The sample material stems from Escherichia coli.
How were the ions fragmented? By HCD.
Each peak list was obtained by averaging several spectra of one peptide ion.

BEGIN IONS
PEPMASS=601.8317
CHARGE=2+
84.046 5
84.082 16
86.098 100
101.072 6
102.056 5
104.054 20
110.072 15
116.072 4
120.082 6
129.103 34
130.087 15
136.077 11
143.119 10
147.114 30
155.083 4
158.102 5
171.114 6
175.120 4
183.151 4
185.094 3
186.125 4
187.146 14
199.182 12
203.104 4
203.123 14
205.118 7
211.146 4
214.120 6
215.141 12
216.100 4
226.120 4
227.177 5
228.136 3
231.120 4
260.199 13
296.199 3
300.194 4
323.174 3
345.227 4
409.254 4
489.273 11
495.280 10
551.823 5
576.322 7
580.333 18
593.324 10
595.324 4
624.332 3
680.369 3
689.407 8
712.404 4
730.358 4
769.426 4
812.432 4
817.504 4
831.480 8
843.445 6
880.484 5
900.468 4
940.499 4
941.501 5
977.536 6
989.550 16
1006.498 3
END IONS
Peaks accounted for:
m/z 84.082: imm(K-NH3)
m/z 86.098: imm(L/I)
m/z 104.054: imm(M)
m/z 129.103: y1-H2O
m/z 130.087: y1-NH3
m/z 143.119: internal-IG-CO
m/z 147.114: y1
m/z 171.114: internal-IG
m/z 186.125: a2
m/z 214.120: b2
m/z 228.136: internal-IN
m/z 260.199: y2
m/z 409.254: y7++
m/z 495.280: y9++
m/z 551.823: y10++
m/z 576.322: y5
m/z 593.324: prec-NH3++
m/z 689.407: y6
m/z 812.432: b8
m/z 817.504: y7
m/z 989.550: y9
Rank 1: [+43.0058]-GIGDKINAMLK
Estimated probability: 99%
Calculated mass: 1201.6489 Da
Bonds covered: 8 of 10
Order not fixed by the main ion series: G3-D4, N7-A8